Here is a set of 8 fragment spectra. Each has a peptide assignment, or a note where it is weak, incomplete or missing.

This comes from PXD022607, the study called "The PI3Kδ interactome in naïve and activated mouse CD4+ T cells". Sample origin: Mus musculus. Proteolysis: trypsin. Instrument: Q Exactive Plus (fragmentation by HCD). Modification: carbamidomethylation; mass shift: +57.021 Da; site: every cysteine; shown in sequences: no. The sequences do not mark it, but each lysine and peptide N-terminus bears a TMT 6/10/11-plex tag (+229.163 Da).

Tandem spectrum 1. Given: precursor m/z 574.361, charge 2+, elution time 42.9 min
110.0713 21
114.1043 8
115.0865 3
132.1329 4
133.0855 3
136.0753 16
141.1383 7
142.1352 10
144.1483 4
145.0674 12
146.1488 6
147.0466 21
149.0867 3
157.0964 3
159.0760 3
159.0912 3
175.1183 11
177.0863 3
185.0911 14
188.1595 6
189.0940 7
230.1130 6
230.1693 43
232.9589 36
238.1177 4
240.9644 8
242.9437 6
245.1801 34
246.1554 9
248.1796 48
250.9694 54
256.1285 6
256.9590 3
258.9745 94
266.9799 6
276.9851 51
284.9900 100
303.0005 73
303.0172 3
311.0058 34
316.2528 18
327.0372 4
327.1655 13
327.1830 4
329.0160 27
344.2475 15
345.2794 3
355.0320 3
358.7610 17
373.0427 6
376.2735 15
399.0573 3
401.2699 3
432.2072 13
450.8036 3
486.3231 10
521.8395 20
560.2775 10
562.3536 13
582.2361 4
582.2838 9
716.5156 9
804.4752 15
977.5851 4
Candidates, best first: not identified

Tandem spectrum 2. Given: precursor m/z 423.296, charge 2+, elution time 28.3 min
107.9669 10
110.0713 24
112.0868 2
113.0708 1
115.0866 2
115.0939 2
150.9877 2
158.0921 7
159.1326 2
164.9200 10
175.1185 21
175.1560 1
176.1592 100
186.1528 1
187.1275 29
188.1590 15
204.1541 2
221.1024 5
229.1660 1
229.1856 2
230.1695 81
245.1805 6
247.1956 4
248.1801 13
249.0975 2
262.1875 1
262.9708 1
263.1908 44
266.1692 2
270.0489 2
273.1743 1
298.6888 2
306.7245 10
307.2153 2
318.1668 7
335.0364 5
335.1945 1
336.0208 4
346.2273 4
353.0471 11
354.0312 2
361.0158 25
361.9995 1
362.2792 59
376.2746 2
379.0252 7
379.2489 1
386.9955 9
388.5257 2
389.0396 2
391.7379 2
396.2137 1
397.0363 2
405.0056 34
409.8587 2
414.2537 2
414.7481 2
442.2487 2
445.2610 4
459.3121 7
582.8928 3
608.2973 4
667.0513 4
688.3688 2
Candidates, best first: unknown

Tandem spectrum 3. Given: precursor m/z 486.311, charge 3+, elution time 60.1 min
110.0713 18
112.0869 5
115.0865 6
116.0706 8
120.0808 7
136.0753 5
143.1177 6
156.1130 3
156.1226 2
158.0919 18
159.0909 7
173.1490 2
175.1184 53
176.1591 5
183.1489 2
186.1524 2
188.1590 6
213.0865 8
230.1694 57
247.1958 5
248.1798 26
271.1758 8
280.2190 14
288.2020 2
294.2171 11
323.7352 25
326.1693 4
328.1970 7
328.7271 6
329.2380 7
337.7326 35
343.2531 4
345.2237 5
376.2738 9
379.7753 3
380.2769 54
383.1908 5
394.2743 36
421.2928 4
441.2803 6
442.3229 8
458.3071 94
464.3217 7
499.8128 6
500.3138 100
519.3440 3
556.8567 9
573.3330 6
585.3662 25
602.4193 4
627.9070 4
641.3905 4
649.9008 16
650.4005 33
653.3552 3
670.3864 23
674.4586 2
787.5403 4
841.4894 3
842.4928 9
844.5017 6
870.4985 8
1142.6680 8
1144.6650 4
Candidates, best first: not identified

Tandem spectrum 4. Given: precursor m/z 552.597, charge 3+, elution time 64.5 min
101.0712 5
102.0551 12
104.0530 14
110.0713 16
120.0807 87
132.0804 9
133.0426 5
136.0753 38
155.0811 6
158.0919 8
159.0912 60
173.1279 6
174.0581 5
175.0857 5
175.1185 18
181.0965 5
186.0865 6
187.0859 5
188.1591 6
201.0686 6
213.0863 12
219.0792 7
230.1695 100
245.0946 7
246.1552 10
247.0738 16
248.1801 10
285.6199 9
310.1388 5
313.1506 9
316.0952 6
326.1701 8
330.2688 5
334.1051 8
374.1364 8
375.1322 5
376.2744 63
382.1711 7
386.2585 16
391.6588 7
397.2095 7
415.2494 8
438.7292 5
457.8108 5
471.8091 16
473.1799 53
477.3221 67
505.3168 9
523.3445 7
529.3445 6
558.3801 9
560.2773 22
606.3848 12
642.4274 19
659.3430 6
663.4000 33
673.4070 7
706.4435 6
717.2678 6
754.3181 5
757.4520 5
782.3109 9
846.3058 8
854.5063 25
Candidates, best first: no peptide assigned

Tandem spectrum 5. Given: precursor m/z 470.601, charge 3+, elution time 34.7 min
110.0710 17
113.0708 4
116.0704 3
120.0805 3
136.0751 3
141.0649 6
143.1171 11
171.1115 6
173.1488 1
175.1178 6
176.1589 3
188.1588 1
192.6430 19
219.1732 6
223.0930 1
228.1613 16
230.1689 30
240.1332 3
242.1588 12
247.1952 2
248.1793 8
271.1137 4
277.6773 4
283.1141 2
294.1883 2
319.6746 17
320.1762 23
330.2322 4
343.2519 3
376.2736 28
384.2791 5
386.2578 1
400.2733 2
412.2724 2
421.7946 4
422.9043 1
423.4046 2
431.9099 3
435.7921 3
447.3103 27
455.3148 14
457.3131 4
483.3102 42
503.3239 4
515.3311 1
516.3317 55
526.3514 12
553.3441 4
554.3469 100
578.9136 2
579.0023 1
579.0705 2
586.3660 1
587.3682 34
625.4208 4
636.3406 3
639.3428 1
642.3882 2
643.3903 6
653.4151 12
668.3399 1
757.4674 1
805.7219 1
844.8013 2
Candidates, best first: unknown

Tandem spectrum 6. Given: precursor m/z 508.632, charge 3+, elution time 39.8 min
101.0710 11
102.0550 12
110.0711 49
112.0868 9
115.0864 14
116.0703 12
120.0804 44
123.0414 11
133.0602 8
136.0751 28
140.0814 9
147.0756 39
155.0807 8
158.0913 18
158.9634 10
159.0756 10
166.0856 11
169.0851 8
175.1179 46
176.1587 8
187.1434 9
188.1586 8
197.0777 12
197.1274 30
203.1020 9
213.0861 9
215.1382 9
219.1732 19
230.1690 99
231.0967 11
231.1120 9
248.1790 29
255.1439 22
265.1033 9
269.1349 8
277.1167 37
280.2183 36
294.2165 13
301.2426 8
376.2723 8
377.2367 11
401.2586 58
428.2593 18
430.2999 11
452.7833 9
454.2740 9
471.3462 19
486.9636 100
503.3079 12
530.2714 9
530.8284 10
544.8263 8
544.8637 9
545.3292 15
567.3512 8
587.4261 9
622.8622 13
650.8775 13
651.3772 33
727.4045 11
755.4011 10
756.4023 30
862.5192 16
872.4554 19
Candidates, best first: no confident match

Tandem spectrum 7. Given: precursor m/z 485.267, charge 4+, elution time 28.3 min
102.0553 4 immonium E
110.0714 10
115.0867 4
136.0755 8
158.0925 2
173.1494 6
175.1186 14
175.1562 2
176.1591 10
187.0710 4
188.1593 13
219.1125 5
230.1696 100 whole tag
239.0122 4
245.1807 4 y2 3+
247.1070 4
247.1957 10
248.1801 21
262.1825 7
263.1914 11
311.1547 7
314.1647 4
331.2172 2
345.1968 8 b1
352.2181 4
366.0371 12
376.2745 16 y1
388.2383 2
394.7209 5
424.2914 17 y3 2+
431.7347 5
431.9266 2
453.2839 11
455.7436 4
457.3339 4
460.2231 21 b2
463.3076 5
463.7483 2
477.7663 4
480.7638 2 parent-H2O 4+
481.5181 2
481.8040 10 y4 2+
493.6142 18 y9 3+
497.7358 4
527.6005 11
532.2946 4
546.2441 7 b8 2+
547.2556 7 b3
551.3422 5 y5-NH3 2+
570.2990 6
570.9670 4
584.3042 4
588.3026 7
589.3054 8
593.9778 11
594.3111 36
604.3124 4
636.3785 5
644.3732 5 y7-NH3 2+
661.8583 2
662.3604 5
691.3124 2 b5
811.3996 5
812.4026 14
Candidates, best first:
* DDSSGERDNKK (0.95)
Mods: only the fixed ones
Elemental formula: C71[13C]12H139N20[15N]3O29
Bonds covered: 8 of 10

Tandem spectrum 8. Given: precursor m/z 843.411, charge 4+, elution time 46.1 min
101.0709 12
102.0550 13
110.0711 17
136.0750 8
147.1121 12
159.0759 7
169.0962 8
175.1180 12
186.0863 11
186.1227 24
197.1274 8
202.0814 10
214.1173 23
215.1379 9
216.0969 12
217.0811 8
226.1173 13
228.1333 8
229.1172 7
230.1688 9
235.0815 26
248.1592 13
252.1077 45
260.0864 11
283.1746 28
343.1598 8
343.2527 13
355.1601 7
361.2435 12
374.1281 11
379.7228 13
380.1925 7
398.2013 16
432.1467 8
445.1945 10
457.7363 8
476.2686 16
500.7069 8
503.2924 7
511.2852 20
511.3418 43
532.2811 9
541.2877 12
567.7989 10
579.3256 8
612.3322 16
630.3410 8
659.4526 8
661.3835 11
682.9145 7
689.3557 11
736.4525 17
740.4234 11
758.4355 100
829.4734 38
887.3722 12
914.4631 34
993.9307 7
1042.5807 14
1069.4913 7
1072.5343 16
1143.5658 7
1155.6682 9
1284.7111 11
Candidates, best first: unidentified